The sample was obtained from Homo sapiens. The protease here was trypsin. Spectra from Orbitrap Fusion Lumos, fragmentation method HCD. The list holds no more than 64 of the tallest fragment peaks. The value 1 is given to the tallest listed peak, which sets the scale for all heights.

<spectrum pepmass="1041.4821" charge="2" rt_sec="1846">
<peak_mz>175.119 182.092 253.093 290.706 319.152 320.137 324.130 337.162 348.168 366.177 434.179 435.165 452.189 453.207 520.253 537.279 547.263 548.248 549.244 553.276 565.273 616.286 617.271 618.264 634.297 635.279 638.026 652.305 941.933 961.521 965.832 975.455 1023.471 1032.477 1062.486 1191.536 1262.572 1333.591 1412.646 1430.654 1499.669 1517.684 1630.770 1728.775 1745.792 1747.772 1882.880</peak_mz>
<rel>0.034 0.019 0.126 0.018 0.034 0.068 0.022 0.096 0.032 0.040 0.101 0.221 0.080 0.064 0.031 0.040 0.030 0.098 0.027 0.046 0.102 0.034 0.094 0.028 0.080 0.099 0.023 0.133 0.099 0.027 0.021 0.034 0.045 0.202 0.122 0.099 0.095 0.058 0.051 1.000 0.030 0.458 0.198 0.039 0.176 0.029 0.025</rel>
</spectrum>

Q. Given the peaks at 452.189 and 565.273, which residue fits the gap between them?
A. Peak-to-peak difference 113.084; matches leucine or isoleucine (L/I), residue mass 113.084.

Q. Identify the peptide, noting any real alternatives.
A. QAHDLSPAAESSSTFSFSGR, 0.99

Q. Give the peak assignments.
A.
* 175.12 = y1
* 182.09 = b2-H2O
* 253.09 = int. HD
* 319.15 = b3-H2O
* 320.14 = b3-NH3
* 324.13 = int. AHD
* 337.16 = b3
* 366.18 = int. HDL
* 434.18 = b4-H2O
* 435.17 = b4-NH3
* 452.19 = b4
* 453.21 = int. HDLS
* 537.28 = a5
* 547.26 = b5-H2O
* 548.25 = b5-NH3
* 553.28 = y5
* 565.27 = b5
* 634.30 = b6-H2O
* 635.28 = b6-NH3
* 652.31 = b6
* 941.93 = y18++
* 975.46 = y9
* 1032.48 = prec-H2O++
* 1062.49 = y10
* 1191.54 = y11
* 1262.57 = y12
* 1333.59 = y13
* 1412.65 = y14-H2O
* 1430.65 = y14
* 1499.67 = y15-H2O
* 1517.68 = y15
* 1630.77 = y16
* 1728.78 = y17-NH3
* 1745.79 = y17

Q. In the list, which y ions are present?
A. y1, y5, y9, y10, y11, y12, y13, y14, y15, y16, y17 and y18.